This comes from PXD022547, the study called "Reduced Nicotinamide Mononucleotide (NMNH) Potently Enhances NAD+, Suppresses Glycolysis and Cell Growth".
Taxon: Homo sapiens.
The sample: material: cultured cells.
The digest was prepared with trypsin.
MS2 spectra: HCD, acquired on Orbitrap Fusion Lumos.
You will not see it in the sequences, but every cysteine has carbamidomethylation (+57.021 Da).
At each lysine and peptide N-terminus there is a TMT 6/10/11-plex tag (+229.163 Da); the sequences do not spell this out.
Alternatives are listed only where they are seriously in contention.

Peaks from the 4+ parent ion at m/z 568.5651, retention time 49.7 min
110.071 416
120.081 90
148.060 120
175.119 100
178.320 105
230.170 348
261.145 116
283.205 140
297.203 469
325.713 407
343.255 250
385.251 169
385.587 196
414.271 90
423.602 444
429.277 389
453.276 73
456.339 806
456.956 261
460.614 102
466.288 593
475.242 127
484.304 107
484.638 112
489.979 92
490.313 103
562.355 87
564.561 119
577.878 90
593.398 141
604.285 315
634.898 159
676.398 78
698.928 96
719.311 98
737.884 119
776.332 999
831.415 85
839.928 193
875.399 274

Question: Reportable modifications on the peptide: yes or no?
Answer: Nope.

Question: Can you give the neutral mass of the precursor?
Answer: 2270.231 Da, where the mass equals 4 times (m/z − 1.00728).

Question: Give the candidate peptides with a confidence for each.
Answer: ILHGFKNQVGDENWR
Match confidence: 0.99

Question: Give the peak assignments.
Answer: 776.332 [y6], 456.339 [b2], 466.288 [b8^3], 297.203 [b3^2], 423.602 [b7^3], 110.071 [imm H], 325.713 [b4^2], 230.170 [tag ion], 604.285 [y4], 875.399 [y7], 343.255 [b1], 385.587 [b6^3], 839.928 [y12^2], 634.898 [b7^2], 593.398 [b3], 475.242 [y3], 737.884 [y10^2], 175.119 [y1], 719.311 [y5], 698.928 [b8^2], 120.081 [imm F], 577.878 [b6^2], 562.355 [internal GFK], 831.415 [y12-NH3^2], 676.398 [internal GFKN]

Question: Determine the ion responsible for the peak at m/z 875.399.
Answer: That peak, m/z 875.399, is y7: the last 7 residues (VGDENWR), charge 1+.